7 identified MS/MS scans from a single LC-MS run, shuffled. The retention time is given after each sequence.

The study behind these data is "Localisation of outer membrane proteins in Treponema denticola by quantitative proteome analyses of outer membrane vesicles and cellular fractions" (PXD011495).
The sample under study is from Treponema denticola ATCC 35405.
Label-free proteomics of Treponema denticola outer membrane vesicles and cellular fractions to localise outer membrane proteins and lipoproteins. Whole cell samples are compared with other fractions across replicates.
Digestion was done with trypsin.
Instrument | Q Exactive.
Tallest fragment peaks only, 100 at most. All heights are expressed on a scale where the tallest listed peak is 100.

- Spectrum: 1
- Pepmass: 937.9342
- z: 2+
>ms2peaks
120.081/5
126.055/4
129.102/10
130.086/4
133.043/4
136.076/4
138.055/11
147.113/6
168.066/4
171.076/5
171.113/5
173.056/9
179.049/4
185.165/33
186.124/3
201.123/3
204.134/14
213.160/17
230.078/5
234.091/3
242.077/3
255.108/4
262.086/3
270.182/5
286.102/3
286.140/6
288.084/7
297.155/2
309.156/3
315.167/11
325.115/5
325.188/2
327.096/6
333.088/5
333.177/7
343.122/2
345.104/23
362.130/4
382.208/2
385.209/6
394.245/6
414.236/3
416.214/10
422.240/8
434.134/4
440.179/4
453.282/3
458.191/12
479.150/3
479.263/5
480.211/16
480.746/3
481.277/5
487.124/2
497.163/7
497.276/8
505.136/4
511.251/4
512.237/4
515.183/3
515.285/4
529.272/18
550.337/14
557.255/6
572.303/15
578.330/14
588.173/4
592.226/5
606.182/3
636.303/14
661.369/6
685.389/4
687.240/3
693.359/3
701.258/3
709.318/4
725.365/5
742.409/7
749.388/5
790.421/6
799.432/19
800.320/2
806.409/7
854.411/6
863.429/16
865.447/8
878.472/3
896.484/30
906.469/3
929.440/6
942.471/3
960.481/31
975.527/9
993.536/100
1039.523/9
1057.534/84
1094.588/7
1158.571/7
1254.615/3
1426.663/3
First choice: VLGDGDC(cam)TPPGGLGVM(ox)EGK (prob. 99%)
Peak annotations: 129.102 (y1-H2O) | 130.086 (y1-NH3) | 133.043 (C(cam) immonium) | 147.113 (y1) | 185.165 (a2) | 186.124 (y2-H2O) | 204.134 (y2) | 213.160 (b2) | 230.078 (int(GDG)) | 270.182 (b3) | 286.140 (int(LGD)) | 288.084 (int(DGD)) | 309.156 (int(PPGG)) | 315.167 (y3-H2O) | 325.188 (int(PGGL)) | 333.088 (int(GDC(cam))) | 333.177 (y3) | 345.104 (int(GDGD)) | 382.208 (int(PGGLG)) | 385.209 (b4) | 416.214 (y4-CH4SO) | 422.240 (int(PPGGL)) | 434.134 (int(GDC(cam)T)) | 479.263 (int(PPGGLG)) | 480.211 (y4) | 480.746 (y10^2) | 481.277 (int(PGGLGV)) | 515.285 (y5-CH4SO) | 529.272 (y11^2) | 557.255 (b6) | 572.303 (y6-CH4SO) | 636.303 (y6) | 685.389 (y7-CH4SO) | 742.409 (y8-CH4SO) | 749.388 (y7) | 799.432 (y9-CH4SO) | 800.320 (b8-H2O) | 806.409 (y8) | 863.429 (y9) | 896.484 (y10-CH4SO) | 942.471 (y10-H2O) | 960.481 (y10) | 993.536 (y11-CH4SO) | 1039.523 (y11-H2O) | 1057.534 (y11) | 1094.588 (y12-CH4SO) | 1254.615 (y13-CH4SO) | 1426.663 (y15-CH4SO)
RT: 53.4 min

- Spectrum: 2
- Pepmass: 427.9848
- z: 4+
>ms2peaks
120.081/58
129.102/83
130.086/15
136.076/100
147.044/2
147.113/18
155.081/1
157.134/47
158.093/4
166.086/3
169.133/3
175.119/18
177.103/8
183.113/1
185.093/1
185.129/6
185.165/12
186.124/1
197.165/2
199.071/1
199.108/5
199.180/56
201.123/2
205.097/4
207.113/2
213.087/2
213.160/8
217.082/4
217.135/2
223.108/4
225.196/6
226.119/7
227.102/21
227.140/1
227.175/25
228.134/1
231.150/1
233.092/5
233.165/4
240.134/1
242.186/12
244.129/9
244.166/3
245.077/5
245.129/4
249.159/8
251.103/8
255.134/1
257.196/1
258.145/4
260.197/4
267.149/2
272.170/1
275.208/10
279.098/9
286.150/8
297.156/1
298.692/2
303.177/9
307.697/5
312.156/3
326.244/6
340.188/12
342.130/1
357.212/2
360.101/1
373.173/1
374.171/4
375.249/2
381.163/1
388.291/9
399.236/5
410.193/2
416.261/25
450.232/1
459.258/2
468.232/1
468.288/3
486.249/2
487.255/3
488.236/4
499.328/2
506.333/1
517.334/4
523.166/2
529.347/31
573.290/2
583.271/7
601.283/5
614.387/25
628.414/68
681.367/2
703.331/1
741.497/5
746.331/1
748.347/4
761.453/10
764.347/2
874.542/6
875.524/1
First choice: ALYDEDKLFPELKK (prob. 99%)
Peak annotations: 120.081 (F immonium) | 129.102 (y1-H2O) | 130.086 (y1-NH3) | 136.076 (Y immonium) | 147.113 (y1) | 157.134 (a2) | 185.129 (b2) | 257.196 (y2-H2O) | 275.208 (y2) | 298.692 (y5-H2O^2) | 307.697 (y5^2) | 340.188 (int(PEL)) | 357.212 (int(DKL)) | 360.101 (int(DED)) | 373.173 (int(EDK)) | 374.171 (int(FPE)) | 388.291 (y3) | 487.255 (int(LFPE)) | 499.328 (y4-H2O) | 517.334 (y4) | 523.166 (int(YDED)) | 614.387 (y5) | 681.367 (y11^2) | 761.453 (y6) | 874.542 (y7)
RT: 62.7 min

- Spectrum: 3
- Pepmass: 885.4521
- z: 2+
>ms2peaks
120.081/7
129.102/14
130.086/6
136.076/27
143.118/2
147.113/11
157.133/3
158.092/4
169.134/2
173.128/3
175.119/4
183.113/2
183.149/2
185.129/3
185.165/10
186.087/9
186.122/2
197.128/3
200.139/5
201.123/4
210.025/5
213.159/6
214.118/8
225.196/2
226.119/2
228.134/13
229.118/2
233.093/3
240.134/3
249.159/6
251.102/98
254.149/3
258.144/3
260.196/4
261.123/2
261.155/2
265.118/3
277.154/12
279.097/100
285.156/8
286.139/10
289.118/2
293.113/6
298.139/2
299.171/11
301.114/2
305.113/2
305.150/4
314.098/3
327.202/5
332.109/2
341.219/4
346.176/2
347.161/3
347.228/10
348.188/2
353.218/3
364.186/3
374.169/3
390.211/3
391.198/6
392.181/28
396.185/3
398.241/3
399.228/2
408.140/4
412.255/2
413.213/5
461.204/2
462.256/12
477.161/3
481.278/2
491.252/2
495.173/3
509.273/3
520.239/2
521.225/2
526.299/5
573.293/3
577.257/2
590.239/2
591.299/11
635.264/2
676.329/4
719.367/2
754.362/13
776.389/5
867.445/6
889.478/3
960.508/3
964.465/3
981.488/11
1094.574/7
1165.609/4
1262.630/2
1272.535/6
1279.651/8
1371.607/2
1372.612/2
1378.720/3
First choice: DYLVNAINLYEDSIK (prob. 99%)
Peak annotations: 129.102 (y1-H2O) | 130.086 (y1-NH3) | 136.076 (Y immonium) | 147.113 (y1) | 157.133 (int(AI-CO)) | 158.092 (int(NA-CO)) | 173.128 (int(SI-CO)) | 183.113 (int(SI-H2O)) | 185.129 (int(AI)) | 185.165 (int(LV-CO)) | 186.087 (int(NA)) | 186.122 (int(VN-CO)) | 200.139 (int(IN-CO)) | 201.123 (int(SI)) | 213.159 (int(LV)) | 214.118 (int(VN)) | 228.134 (int(IN)) | 249.159 (int(YL-CO)) | 251.102 (a2) | 260.196 (y2) | 265.118 (int(YE-CO)) | 277.154 (int(YL)) | 279.097 (b2) | 285.156 (int(VNA)) | 293.113 (int(YE)) | 299.171 (int(NAI)) | 314.098 (int(EDS-H2O)) | 327.202 (int(LVN)) | 332.109 (int(EDS)) | 341.219 (int(INL)) | 347.228 (y3) | 364.186 (a3) | 374.169 (b3-H2O) | 391.198 (int(NLY)) | 392.181 (b3) | 398.241 (int(LVNA)) | 408.140 (int(YED)) | 412.255 (int(AINL)) | 413.213 (int(NAIN)) | 462.256 (y4) | 491.252 (b4) | 495.173 (int(YEDS)) | 520.239 (int(NLYE)) | 521.225 (int(LYED)) | 573.293 (y5-H2O) | 591.299 (y5) | 676.329 (b6) | 754.362 (y6) | 867.445 (y7) | 964.465 (y8-NH3) | 981.488 (y8) | 1094.574 (y9) | 1165.609 (y10) | 1262.630 (y11-NH3) | 1279.651 (y11) | 1378.720 (y12)
RT: 79.4 min

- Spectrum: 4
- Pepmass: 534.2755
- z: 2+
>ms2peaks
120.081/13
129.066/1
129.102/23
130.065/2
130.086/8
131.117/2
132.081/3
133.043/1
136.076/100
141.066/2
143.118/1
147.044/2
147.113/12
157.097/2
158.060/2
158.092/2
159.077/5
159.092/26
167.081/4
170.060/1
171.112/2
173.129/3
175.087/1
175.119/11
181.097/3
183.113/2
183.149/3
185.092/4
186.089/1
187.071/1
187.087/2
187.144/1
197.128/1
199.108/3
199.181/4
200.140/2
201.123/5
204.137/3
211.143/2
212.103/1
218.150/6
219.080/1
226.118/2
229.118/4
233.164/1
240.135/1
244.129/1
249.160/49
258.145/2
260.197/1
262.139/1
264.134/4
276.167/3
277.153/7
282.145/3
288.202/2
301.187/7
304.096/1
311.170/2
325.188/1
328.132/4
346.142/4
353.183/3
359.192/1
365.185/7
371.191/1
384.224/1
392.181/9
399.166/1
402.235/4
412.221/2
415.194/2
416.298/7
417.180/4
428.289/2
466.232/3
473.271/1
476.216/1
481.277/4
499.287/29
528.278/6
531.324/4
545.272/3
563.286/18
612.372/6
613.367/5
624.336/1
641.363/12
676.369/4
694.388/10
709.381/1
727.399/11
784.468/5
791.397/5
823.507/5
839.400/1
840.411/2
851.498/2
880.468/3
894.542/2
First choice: YIDLPTM(ox)AK (prob. 99%)
Peak annotations: 129.102 (y1-H2O) | 130.086 (y1-NH3) | 136.076 (Y immonium) | 147.113 (y1) | 171.112 (int(PT-CO)) | 181.097 (int(PT-H2O)) | 183.149 (int(LP-CO)) | 199.108 (int(PT)) | 200.140 (y2-H2O) | 201.123 (y2-NH3) | 211.143 (int(LP)) | 218.150 (y2) | 219.080 (int(M(ox)A)) | 229.118 (int(ID)) | 249.160 (a2) | 277.153 (b2) | 282.145 (y5^2) | 301.187 (y3-CH4SO) | 328.132 (int(PTM(ox)-H2O)) | 346.142 (int(PTM(ox))) | 365.185 (y3) | 392.181 (b3) | 402.235 (y4-CH4SO) | 417.180 (int(PTM(ox)A)) | 466.232 (y4) | 499.287 (y5-CH4SO) | 545.272 (y5-H2O) | 563.286 (y5) | 612.372 (y6-CH4SO) | 676.369 (y6) | 727.399 (y7-CH4SO) | 791.397 (y7)
RT: 47.6 min

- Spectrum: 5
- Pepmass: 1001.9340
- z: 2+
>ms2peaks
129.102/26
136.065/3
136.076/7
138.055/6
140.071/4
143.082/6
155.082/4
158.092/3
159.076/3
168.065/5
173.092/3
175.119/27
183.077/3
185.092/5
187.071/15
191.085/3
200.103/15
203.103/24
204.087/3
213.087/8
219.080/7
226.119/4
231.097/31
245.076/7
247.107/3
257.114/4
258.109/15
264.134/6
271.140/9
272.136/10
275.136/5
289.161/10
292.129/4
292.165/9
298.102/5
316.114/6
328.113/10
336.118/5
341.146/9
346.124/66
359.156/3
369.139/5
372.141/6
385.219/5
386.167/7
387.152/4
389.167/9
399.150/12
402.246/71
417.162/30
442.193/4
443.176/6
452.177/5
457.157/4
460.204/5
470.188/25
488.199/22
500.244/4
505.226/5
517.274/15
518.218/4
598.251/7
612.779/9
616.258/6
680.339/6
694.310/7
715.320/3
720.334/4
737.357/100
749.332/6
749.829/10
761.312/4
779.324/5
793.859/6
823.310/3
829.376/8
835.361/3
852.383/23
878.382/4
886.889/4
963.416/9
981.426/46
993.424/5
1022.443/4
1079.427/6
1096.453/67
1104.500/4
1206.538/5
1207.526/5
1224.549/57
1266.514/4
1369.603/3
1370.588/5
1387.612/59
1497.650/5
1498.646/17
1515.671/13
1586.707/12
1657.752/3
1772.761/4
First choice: TEDAAQYKDEDGYDLNR (prob. 99%)
Peak annotations: 136.076 (Y immonium) | 143.082 (int(AA)) | 158.092 (y1-NH3) | 159.076 (int(DA-CO)) | 175.119 (y1) | 187.071 (int(DA)) | 200.103 (int(AQ)) | 203.103 (a2) | 213.087 (b2-H2O) | 231.097 (b2) | 245.076 (int(ED)) | 258.109 (int(DAA)) | 264.134 (int(QY-CO)) | 271.140 (int(AAQ)) | 272.136 (y2-NH3) | 289.161 (y2) | 292.129 (int(QY)) | 292.165 (int(YK)) | 298.102 (int(EDA-H2O)) | 316.114 (int(EDA)) | 328.113 (b3-H2O) | 336.118 (int(DGY)) | 346.124 (b3) | 385.219 (y3-NH3) | 386.167 (int(DAAQ)) | 387.152 (int(EDAA)) | 389.167 (a4) | 399.150 (b4-H2O) | 402.246 (y3) | 417.162 (b4) | 460.204 (a5) | 470.188 (b5-H2O) | 488.199 (b5) | 500.244 (y4-NH3) | 517.274 (y4) | 598.251 (b6-H2O) | 612.779 (y10^2) | 616.258 (b6) | 680.339 (y5) | 694.310 (y11^2) | 720.334 (y6-NH3) | 737.357 (y6) | 749.332 (y12-H2O^2) | 749.829 (y12-NH3^2) | 761.312 (b7-H2O) | 779.324 (b7) | 793.859 (y13^2) | 829.376 (y14^2) | 835.361 (y7-NH3) | 852.383 (y7) | 878.382 (y15-NH3^2) | 886.889 (y15^2) | 963.416 (y8-H2O) | 981.426 (y8) | 993.424 (precursor-NH3^2) | 1022.443 (b9) | 1079.427 (y9-NH3) | 1096.453 (y9) | 1206.538 (y10-H2O) | 1207.526 (y10-NH3) | 1224.549 (y10) | 1266.514 (b11) | 1369.603 (y11-H2O) | 1370.588 (y11-NH3) | 1387.612 (y11) | 1497.650 (y12-H2O) | 1498.646 (y12-NH3) | 1515.671 (y12) | 1586.707 (y13) | 1657.752 (y14) | 1772.761 (y15)
RT: 37.5 min

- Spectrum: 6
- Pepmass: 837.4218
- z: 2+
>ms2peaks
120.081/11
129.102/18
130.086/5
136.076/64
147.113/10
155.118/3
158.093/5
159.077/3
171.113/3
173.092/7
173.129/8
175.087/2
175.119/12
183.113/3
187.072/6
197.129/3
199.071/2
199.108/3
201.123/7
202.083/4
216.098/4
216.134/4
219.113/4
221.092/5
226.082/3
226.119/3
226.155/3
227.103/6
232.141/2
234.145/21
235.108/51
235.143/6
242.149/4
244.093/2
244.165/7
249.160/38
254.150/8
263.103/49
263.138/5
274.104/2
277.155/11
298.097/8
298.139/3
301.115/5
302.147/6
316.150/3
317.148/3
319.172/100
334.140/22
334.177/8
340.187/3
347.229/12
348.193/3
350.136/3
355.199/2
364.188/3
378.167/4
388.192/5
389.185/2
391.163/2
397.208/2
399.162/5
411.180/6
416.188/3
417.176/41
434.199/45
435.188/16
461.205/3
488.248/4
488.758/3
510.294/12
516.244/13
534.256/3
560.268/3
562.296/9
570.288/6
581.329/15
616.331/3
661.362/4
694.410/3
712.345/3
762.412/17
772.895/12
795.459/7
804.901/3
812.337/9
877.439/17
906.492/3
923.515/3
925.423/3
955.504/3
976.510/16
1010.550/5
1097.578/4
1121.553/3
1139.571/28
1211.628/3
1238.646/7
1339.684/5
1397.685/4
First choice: LYGENSSQTIAYLSK (prob. 99%)
Peak annotations: 129.102 (y1-H2O) | 130.086 (y1-NH3) | 136.076 (Y immonium) | 147.113 (y1) | 216.134 (y2-H2O) | 234.145 (y2) | 249.160 (a2) | 277.155 (b2) | 301.115 (int(GEN)) | 317.148 (int(SQT)) | 334.177 (b3) | 347.229 (y3) | 348.193 (int(IAY)) | 350.136 (int(YGE)) | 364.188 (int(YLS)) | 417.176 (int(NSSQ)) | 510.294 (y4) | 581.329 (y5) | 694.410 (y6) | 795.459 (y7) | 906.492 (y8-NH3) | 923.515 (y8) | 1010.550 (y9) | 1097.578 (y10) | 1211.628 (y11) | 1397.685 (y13)
Further peaks fit a co-eluting peptide: DFATVYVDTVKDSGR, charge 2, m/z 836.91; its peaks: 175.119 (y1) | 232.141 (y2) | 263.103 (b2) | 319.172 (y3) | 334.140 (b3) | 434.199 (y4) | 435.188 (b4) | 534.256 (b5) | 562.296 (y5) | 661.362 (y6) | 762.412 (y7) | 877.439 (y8) | 976.510 (y9) | 1139.571 (y10) | 1339.684 (y12)
RT: 59.1 min

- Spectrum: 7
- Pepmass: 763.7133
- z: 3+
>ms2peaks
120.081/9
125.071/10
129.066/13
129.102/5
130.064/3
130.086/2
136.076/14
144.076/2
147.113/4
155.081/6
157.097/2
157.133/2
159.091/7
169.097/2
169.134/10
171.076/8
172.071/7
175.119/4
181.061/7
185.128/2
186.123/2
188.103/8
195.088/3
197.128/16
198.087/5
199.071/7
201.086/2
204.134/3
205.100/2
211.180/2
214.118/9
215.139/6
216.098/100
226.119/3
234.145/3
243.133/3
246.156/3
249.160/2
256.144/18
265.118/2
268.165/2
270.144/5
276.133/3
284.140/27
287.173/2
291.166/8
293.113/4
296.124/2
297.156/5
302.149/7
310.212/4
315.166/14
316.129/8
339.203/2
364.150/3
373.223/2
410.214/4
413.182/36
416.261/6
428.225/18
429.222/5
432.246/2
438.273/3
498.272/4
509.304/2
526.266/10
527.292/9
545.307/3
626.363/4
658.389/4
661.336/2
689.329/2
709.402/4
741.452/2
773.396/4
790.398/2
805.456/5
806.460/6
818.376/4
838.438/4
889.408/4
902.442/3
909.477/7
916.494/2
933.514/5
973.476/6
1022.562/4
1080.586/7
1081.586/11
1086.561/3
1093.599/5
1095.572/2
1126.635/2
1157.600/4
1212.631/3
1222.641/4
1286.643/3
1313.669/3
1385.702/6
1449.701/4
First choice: TNVPWEIYEALAEM(ox)VVHGSK (prob. 99%)
Peak annotations: 129.102 (y1-H2O) | 130.086 (y1-NH3) | 136.076 (Y immonium) | 147.113 (y1) | 159.091 (W immonium) | 188.103 (a2) | 198.087 (b2-H2O) | 199.071 (b2-NH3) | 216.098 (b2) | 234.145 (y2) | 287.173 (a3) | 291.166 (y3) | 297.156 (b3-H2O) | 315.166 (b3) | 364.150 (int(YEA)) | 410.214 (y4-H2O) | 413.182 (int(PWE)) | 428.225 (y4) | 526.266 (int(PWEI)) | 527.292 (y5) | 626.363 (y6) | 689.329 (int(PWEIY)) | 709.402 (y7-CH4SO) | 773.396 (y7) | 818.376 (int(PWEIYE)) | 838.438 (y8-CH4SO) | 902.442 (y8) | 909.477 (y9-CH4SO) | 973.476 (y9) | 1022.562 (y10-CH4SO) | 1086.561 (y10) | 1093.599 (y11-CH4SO) | 1157.600 (y11) | 1222.641 (y12-CH4SO) | 1286.643 (y12) | 1385.702 (y13-CH4SO) | 1449.701 (y13)
RT: 79.8 min